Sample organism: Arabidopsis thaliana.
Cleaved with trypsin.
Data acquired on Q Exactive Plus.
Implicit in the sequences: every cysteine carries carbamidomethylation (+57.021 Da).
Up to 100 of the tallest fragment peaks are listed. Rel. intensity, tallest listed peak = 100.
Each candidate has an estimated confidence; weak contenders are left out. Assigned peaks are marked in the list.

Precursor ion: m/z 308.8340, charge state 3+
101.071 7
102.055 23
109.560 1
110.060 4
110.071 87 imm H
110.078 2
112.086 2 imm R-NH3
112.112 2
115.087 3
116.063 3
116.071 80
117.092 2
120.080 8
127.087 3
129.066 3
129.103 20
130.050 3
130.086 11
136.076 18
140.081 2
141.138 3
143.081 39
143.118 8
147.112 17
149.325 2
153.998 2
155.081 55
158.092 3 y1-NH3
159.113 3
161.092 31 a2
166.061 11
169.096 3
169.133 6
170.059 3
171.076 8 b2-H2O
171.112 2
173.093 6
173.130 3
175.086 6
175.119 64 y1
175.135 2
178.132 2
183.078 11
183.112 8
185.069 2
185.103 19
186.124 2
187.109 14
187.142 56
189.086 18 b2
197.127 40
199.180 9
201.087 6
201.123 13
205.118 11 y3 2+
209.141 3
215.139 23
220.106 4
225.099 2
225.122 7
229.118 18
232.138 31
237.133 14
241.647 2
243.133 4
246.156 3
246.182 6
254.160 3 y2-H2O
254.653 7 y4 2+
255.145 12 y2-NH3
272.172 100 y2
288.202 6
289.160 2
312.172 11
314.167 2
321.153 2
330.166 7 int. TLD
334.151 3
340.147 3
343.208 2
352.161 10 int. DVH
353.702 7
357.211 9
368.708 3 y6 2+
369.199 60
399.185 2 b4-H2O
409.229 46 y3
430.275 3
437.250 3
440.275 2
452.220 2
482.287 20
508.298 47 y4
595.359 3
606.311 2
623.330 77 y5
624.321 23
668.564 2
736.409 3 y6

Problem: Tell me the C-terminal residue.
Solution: R, arginine.

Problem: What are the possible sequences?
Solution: STLDVHPR [0.99]

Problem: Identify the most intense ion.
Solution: The ion y2 gives the peak at m/z 272.172; it corresponds to the last 2 residues (PR), charge 1+.

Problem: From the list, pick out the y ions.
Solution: y1, y2, y3, y4, y5 and y6.